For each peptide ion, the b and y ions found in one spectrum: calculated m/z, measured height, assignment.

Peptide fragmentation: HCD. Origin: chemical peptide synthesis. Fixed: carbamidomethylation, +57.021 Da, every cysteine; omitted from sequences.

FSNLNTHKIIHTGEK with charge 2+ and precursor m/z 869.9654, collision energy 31
147.113 <17> = y1; 333.177 <37> = y3; 349.151 <38> = b3; 434.225 <81> = y4;
462.235 <17> = b4; 571.283 <76> = y5; 576.278 <11> = b5; 639.352 <13> = y11 2+;
653.357 <11> = b11 2+; 677.325 <13> = b6; 684.367 <42> = y6; 695.894 <14> = y12 2+;
752.915 <33> = y13 2+; 796.431 <24> = y14 2+; 796.913 <100> = b14 2+; 797.452 <81> = y7;
814.384 <13> = b7; 925.547 <36> = y8; 942.479 <48> = b8; 1055.563 <21> = b9;
1062.605 <43> = y9; 1163.653 <40> = y10; 1168.647 <42> = b10; 1277.696 <47> = y11;
1305.706 <19> = b11; 1406.754 <13> = b12

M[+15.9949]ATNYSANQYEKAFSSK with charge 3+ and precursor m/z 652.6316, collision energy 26
147.113 <9> = y1; 219.080 <100> = b2; 234.145 <10> = y2; 320.127 <15> = b3;
321.177 <18> = y3; 334.192 <4> = y6 2+; 398.714 <1> = y7 2+; 434.170 <7> = b4;
468.245 <11> = y4; 480.245 <6> = y8 2+; 539.282 <16> = y5; 544.275 <4> = y9 2+;
597.234 <11> = b5; 601.296 <17> = y10 2+; 636.815 <40> = y11 2+; 667.377 <12> = y6;
680.331 <87> = y12 2+; 684.266 <2> = b6; 744.825 <1> = b13 2+; 755.303 <2> = b7;
761.862 <58> = y13 2+; 796.420 <14> = y7; 818.884 <62> = y14 2+; 869.408 <96> = y15 2+;
904.926 <20> = y16 2+; 959.483 <16> = y8; 997.404 <1> = b9; 1087.542 <4> = y9;
1201.585 <6> = y10; 1272.622 <4> = y11; 1359.654 <5> = y12; 1488.642 <1> = b13;
1522.717 <1> = y13

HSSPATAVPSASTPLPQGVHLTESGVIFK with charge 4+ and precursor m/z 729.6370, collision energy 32
147.113 <9> = y1; 225.098 <6> = b2; 294.181 <24> = y2; 312.130 <7> = b3;
326.656 <12> = b7 2+; 376.190 <8> = b8 2+; 407.265 <9> = y3; 480.220 <7> = b5;
565.814 <5> = y10 2+; 581.268 <18> = b6; 652.305 <82> = b7; 722.392 <14> = y21 3+;
751.373 <89> = b8; 751.386 <89> = b16 2+; 756.414 <100> = y14 2+; 779.430 <9> = y7;
861.483 <50> = y16 2+; 880.477 <15> = y8; 912.007 <15> = y17 2+; 955.523 <11> = y18 2+;
991.041 <5> = y19 2+; 993.562 <6> = y9; 1006.495 <9> = b11; 1034.557 <9> = y20 2+;
1083.084 <26> = y21 2+; 1130.620 <18> = y10; 1218.660 <8> = y24 2+; 1286.710 <10> = y12;
1511.822 <22> = y14; 1721.958 <5> = y16

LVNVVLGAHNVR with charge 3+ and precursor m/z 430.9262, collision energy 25
175.119 <3> = y1; 213.160 <40> = b2; 263.148 <2> = y4 2+; 274.187 <1> = y2;
298.667 <1> = y5 2+; 327.178 <14> = y6 2+; 327.203 <13> = b3; 383.720 <30> = y7 2+;
388.230 <6> = y3; 426.271 <8> = b4; 433.254 <63> = y8 2+; 482.788 <21> = y9 2+;
525.289 <13> = y4; 525.340 <2> = b5; 539.809 <100> = y10 2+; 589.344 <23> = y11 2+;
596.326 <8> = y5; 653.348 <71> = y6; 766.432 <61> = y7; 865.500 <40> = y8;
964.569 <2> = y9

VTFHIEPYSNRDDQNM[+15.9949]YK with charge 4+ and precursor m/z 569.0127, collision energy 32
147.113 <17> = y1; 201.123 <27> = b2; 243.129 <6> = b4 2+; 299.671 <1> = b5 2+;
310.176 <17> = y2; 364.192 <8> = b6 2+; 412.719 <6> = b7 2+; 485.251 <19> = b4;
516.225 <26> = y12 3+; 537.766 <1> = b9 2+; 543.238 <1> = y8 2+; 568.266 <2> = b14 3+;
571.254 <6> = y4; 598.335 <11> = b5; 600.259 <4> = y9 2+; 642.620 <93> = y15 3+;
643.775 <59> = y10 2+; 691.643 <26> = y16 3+; 699.313 <13> = y5; 725.325 <84> = y17 3+;
727.377 <24> = b6; 773.833 <100> = y12 2+; 814.340 <3> = y6; 824.430 <4> = b7;
838.354 <41> = y13 2+; 851.895 <1> = b14 2+; 894.896 <53> = y14 2+; 908.916 <1> = b15 2+;
929.367 <2> = y7; 963.426 <11> = y15 2+; 987.493 <1> = b8; 1286.543 <1> = y10;
1546.659 <1> = y12; 1675.702 <1> = y13

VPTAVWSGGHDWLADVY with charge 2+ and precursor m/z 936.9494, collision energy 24
182.081 <3> = y1; 197.128 <1> = b2; 281.150 <5> = y2; 298.176 <2> = b3;
369.213 <7> = b4; 396.177 <2> = y3; 467.214 <2> = y4; 468.282 <9> = b5;
554.265 <1> = b11 2+; 580.298 <1> = y5; 647.304 <5> = b12 2+; 654.361 <3> = b6;
703.846 <10> = b13 2+; 739.365 <9> = b14 2+; 741.393 <2> = b7; 766.377 <1> = y6;
788.365 <2> = y14 2+; 796.878 <100> = b15 2+; 798.414 <1> = b8; 846.412 <33> = b16 2+;
887.415 <3> = y16 2+; 992.495 <1> = b10; 1107.522 <2> = b11; 1132.506 <2> = y10;
1219.538 <3> = y11; 1293.601 <3> = b12; 1405.617 <5> = y12; 1406.685 <5> = b13;
1477.722 <3> = b14; 1504.686 <1> = y13; 1575.723 <1> = y14; 1592.749 <3> = b15

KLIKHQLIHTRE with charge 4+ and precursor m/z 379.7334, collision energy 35
148.060 <26> = y1; 242.186 <8> = b2; 271.638 <39> = y4 2+; 304.162 <14> = y2;
345.189 <27> = y8 3+; 355.270 <9> = b3; 405.209 <79> = y3; 425.582 <6> = y10 3+;
448.751 <10> = y7 2+; 463.277 <17> = y11 3+; 517.281 <91> = y8 2+; 542.268 <100> = y4;
581.328 <36> = y9 2+; 637.870 <6> = y10 2+; 655.352 <50> = y5; 768.436 <46> = y6;
896.495 <36> = y7

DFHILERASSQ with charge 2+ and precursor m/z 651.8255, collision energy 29
147.076 <13> = y1; 234.108 <9> = y2; 263.103 <1> = b2; 321.140 <3> = y3;
392.178 <1> = y4; 400.162 <93> = b3; 456.240 <3> = b7 2+; 491.759 <3> = b8 2+;
513.246 <26> = b4; 520.778 <100> = y9 2+; 535.275 <8> = b9 2+; 548.279 <11> = y5;
578.791 <7> = b10 2+; 594.312 <22> = y10 2+; 626.330 <8> = b5; 677.321 <25> = y6;
755.372 <3> = b6; 790.405 <95> = y7; 903.489 <72> = y8; 911.473 <3> = b7;
982.510 <3> = b8; 1040.548 <8> = y9; 1069.542 <5> = b9; 1156.575 <5> = b10

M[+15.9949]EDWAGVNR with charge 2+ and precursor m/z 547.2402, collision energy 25
175.119 <7> = y1; 277.085 <52> = b2; 289.162 <38> = y2; 351.688 <1> = y6 2+;
388.230 <9> = y3; 392.112 <51> = b3; 445.252 <87> = y4; 516.289 <95> = y5;
578.192 <19> = b4; 649.229 <19> = b5; 702.368 <68> = y6; 706.250 <4> = b6;
805.319 <8> = b7; 817.395 <100> = y7; 946.438 <16> = y8

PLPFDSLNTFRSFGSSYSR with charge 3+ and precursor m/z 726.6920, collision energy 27
175.119 <1> = y1; 211.144 <11> = b2; 308.197 <1> = b3; 402.188 <1> = y7 2+;
455.265 <1> = b4; 512.246 <1> = y4; 523.754 <1> = y9 2+; 570.292 <1> = b5;
597.289 <1> = y10 2+; 599.278 <1> = y5; 647.812 <1> = y11 2+; 656.300 <1> = y6;
688.354 <1> = b12 2+; 704.834 <3> = y12 2+; 761.376 <2> = y13 2+; 761.888 <1> = b13 2+;
803.368 <1> = y7; 804.892 <11> = y14 2+; 862.405 <19> = y15 2+; 890.400 <1> = y8;
935.940 <15> = y16 2+; 984.466 <100> = y17 2+; 1041.008 <3> = y18 2+

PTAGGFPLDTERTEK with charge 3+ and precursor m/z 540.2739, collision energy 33
147.113 <50> = y1; 199.108 <47> = b2; 270.145 <7> = b3; 327.166 <20> = b4;
382.201 <17> = y6 2+; 384.188 <8> = b5; 439.714 <9> = y7 2+; 496.256 <8> = y8 2+;
531.256 <72> = b6; 533.304 <15> = y4; 544.783 <100> = y9 2+; 618.317 <19> = y10 2+;
646.828 <7> = y11 2+; 662.347 <18> = y5; 675.338 <52> = y12 2+; 710.857 <61> = y13 2+;
761.381 <49> = y14 2+; 763.394 <30> = y6; 878.421 <48> = y7; 991.505 <18> = y8;
1088.558 <59> = y9

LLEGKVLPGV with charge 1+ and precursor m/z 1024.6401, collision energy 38
175.108 <4> = y2; 227.175 <100> = b2; 272.160 <39> = y3; 356.218 <30> = b3;
385.245 <13> = y4; 413.239 <20> = b4; 541.334 <41> = b5; 612.408 <27> = y6;
640.403 <100> = b6; 753.487 <22> = b7; 850.540 <3> = b8; 907.561 <6> = b9